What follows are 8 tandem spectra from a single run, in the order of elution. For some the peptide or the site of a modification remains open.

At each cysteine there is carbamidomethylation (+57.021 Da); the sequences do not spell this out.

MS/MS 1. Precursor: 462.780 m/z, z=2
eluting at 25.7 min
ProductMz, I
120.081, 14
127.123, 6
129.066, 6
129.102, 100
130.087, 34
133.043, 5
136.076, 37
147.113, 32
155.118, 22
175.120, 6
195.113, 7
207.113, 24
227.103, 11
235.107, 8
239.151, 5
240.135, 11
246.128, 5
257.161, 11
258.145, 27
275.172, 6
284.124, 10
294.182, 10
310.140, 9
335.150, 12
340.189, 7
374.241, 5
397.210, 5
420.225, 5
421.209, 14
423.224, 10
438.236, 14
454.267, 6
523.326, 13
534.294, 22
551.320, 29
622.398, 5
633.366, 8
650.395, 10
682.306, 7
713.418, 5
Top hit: (+26)-KGPEIVQK
Estimated confidence: 0.90
Ions assigned:
- 129.102: y_1-H2O
- 130.087: y_1-NH3
- 147.113: y_1
- 551.320: b_5
- 258.145: y_2-NH3
- 534.294: b_5-NH3
- 155.118: b_1
- 421.209: b_4-NH3
- 438.236: b_4
- 523.326: a_5
- 257.161: y_2-H2O
- 227.103: internal-PE
- 650.395: b_6
- 284.124: internal-GPE
- 633.366: b_6-NH3
- 340.189: internal-PEI
- 195.113: b_2-NH3
- 127.123: a_1
- 454.267: parent-NH3++
- 275.172: y_2
- 622.398: a_6
- 374.241: y_3
- 713.418: y_6
- 420.225: b_4-H2O
- 397.210: internal-GPEI

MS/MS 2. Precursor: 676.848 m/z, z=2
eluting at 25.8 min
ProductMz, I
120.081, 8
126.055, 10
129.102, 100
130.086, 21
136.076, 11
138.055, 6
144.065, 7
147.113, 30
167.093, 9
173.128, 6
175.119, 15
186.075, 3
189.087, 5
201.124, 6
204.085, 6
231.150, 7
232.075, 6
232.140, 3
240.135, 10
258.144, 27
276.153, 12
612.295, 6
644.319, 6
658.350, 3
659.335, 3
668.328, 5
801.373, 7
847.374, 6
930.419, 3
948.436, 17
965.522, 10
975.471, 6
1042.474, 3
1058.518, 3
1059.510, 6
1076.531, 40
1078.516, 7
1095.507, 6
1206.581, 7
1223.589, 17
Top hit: KFTAERVEDEK via the M+1 peak
Estimated confidence: 0.80
Ions assigned:
- 129.102: y_1-H2O
- 1076.531: b_9
- 147.113: y_1
- 258.144: y_2-H2O
- 130.086: y_1-NH3
- 1223.589: y_10
- 276.153: y_2
- 120.081: immonium F
- 1059.510: b_9-NH3
- 975.471: y_8
- 612.295: y_10++
- 1058.518: b_9-H2O

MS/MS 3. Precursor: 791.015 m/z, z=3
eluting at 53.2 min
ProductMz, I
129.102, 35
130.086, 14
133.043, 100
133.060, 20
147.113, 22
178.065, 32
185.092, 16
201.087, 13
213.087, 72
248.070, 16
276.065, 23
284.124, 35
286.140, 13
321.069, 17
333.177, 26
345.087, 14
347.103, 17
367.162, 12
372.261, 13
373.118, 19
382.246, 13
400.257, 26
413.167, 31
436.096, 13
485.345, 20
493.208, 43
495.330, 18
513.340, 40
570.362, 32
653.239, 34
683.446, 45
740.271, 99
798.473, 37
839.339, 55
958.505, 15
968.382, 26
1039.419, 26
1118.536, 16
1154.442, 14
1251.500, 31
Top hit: KGTIIGIDCCPDAEVSCCGEK via the M+2 peak
Estimated confidence: 0.99
Ions assigned:
- 133.043: immonium C(cam)
- 740.271: y_6
- 213.087: internal-PD
- 839.339: y_7
- 683.446: b_7
- 493.208: y_4
- 513.340: b_5
- 798.473: b_8
- 284.124: internal-PDA
- 129.102: y_1-H2O
- 653.239: y_5
- 570.362: b_6
- 413.167: internal-PDAE
- 1251.500: y_11
- 968.382: y_8
- 400.257: b_4
- 1039.419: y_9
- 333.177: y_3
- 276.065: internal-DC
- 147.113: y_1
- 485.345: a_5
- 373.118: internal-CPD
- 495.330: b_5-H2O
- 347.103: internal-CGE
- 321.069: internal-CC
- 1118.536: b_10
- 185.092: internal-PD-CO
- 248.070: internal-SC
- 958.505: b_9
- 130.086: y_1-NH3
- 1154.442: y_10
- 286.140: internal-GID
- 382.246: b_4-H2O
- 436.096: internal-DCC
- 372.261: a_4
- 201.087: internal-AE

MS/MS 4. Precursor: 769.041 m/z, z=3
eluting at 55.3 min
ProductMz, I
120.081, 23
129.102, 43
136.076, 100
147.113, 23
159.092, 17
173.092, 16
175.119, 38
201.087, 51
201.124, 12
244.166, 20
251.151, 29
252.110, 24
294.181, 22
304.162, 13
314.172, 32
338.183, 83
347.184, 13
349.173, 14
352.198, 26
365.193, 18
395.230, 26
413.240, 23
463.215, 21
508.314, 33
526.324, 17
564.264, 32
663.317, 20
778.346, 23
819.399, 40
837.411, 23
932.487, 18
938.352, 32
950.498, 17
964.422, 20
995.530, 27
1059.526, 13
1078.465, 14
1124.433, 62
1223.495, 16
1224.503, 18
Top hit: LHTPTEGTILYNGEDVTNSDK via the M+1 peak
Estimated confidence: 0.99
Ions assigned:
- 136.076: immonium Y
- 129.102: y_1-H2O
- 819.399: b_8-H2O
- 564.264: y_5
- 251.151: b_2
- 352.198: b_3
- 837.411: b_8
- 147.113: y_1
- 463.215: y_4
- 964.422: y_9
- 932.487: b_9-H2O
- 1224.503: y_11-NH3
- 950.498: b_9
- 1078.465: y_10
- 349.173: y_3

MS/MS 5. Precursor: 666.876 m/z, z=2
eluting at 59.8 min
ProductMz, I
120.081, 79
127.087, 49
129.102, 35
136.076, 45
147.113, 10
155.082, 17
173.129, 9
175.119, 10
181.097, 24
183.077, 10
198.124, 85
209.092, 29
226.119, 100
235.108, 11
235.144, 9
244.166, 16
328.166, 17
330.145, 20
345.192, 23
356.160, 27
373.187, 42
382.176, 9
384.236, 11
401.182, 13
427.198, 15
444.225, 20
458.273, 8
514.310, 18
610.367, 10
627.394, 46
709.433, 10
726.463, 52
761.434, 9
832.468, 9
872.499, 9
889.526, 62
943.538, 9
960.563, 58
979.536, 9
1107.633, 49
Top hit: (+26)-QAFAYVLNRPK
Estimated confidence: 0.85
Ions assigned:
- 226.119: b_2
- 198.124: a_2
- 120.081: immonium F
- 889.526: y_7
- 960.563: y_8
- 726.463: y_6
- 1107.633: y_9
- 127.087: a_1
- 627.394: y_5
- 136.076: immonium Y
- 373.187: b_3
- 129.102: y_1-H2O
- 209.092: b_2-NH3
- 356.160: b_3-NH3
- 345.192: a_3
- 444.225: b_4
- 514.310: y_4
- 155.082: b_1
- 244.166: y_2
- 427.198: b_4-NH3
- 235.108: internal-AY
- 384.236: internal-LNR
- 709.433: y_6-NH3
- 147.113: y_1
- 610.367: y_5-NH3
- 943.538: y_8-NH3
- 872.499: y_7-NH3
- 382.176: internal-FAY

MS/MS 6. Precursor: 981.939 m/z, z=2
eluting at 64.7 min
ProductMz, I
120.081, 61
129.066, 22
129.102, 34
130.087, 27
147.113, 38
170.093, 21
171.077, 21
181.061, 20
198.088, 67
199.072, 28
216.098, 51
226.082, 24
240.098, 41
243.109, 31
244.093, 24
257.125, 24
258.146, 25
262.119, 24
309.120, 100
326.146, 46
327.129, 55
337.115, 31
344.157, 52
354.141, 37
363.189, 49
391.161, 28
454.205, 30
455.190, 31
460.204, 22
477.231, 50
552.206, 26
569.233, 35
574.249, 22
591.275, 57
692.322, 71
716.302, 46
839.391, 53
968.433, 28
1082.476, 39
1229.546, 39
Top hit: QSQQNFFNEFTNNSEK via the M+1 peak
Estimated confidence: 0.99
Ions assigned:
- 692.322: y_6
- 198.088: b_2-H2O
- 120.081: immonium F
- 591.275: y_5
- 327.129: b_3-NH3
- 839.391: y_7
- 344.157: b_3
- 216.098: b_2
- 477.231: y_4
- 363.189: y_3
- 326.146: b_3-H2O
- 716.302: b_6-NH3
- 1229.546: y_10
- 1082.476: y_9
- 147.113: y_1
- 569.233: b_5-NH3
- 129.102: y_1-H2O
- 243.109: internal-QN
- 455.190: b_4-NH3
- 454.205: b_4-H2O
- 391.161: internal-FNE
- 968.433: y_8
- 199.072: b_2-NH3
- 130.087: y_1-NH3
- 258.146: y_2-H2O
- 244.093: internal-NE
- 262.119: internal-NF
- 257.125: internal-QQ
- 226.082: internal-NE-H2O
- 574.249: y_5-NH3
- 460.204: y_4-NH3

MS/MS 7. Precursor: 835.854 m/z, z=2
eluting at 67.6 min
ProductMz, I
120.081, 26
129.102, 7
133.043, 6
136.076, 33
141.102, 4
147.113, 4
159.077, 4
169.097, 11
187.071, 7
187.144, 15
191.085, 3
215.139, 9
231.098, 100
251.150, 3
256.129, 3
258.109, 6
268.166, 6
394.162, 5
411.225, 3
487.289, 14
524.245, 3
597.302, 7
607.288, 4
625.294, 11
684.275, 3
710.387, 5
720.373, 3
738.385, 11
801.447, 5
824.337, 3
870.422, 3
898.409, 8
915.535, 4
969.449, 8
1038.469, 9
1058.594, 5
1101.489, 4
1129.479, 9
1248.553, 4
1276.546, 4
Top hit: TLASDHLCACFYPD via the M+1 peak
Estimated confidence: 0.99
Ions assigned:
- 231.098: y_2
- 136.076: immonium Y
- 120.081: immonium F
- 187.144: a_2
- 738.385: b_7
- 625.294: b_6
- 1129.479: b_10
- 215.139: b_2
- 969.449: b_9
- 898.409: b_8
- 597.302: a_6
- 133.043: immonium C(cam)
- 268.166: b_3-H2O
- 394.162: y_3
- 710.387: a_7
- 607.288: b_6-H2O
- 159.077: internal-AS
- 1101.489: a_10
- 1276.546: b_11
- 1248.553: a_11
- 251.150: internal-HL
- 720.373: b_7-H2O

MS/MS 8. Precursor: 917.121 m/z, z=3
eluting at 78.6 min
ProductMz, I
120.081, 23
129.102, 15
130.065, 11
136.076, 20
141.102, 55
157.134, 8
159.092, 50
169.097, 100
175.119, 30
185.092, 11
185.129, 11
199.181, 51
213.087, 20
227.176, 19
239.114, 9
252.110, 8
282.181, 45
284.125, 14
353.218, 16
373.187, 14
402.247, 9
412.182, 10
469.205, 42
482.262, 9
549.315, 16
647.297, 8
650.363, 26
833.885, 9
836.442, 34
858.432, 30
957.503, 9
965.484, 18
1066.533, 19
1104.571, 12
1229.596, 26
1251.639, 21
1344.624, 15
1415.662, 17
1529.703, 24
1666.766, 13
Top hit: ILPALAESWTHNADYTEWTFNLR via the M+1 peak
Estimated confidence: 0.99
Ions assigned:
- 169.097: internal-PA
- 141.102: internal-PA-CO
- 199.181: a_2
- 159.092: immonium W
- 282.181: internal-LPA
- 836.442: y_6
- 175.119: y_1
- 1229.596: y_9
- 650.363: y_5
- 1529.703: y_12
- 120.081: immonium F
- 136.076: immonium Y
- 1066.533: y_8
- 227.176: b_2
- 965.484: y_7
- 1415.662: y_11
- 353.218: internal-PALA
- 549.315: y_4
- 1344.624: y_10
- 1666.766: y_13
- 185.129: internal-AL
- 239.114: internal-TH
- 402.247: y_3
- 482.262: internal-PALAE
- 833.885: y_13++
- 252.110: internal-HN
- 157.134: internal-AL-CO

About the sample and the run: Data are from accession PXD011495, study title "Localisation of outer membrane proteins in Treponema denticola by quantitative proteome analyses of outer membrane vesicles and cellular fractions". The sample was prepared from Treponema denticola ATCC 35405. Label-free proteomics of Treponema denticola outer membrane vesicles and cellular fractions to localise outer membrane proteins and lipoproteins. Whole cell samples are compared with other fractions across replicates. The enzyme used for digestion was trypsin. Spectra were recorded on Q Exactive using HCD fragmentation.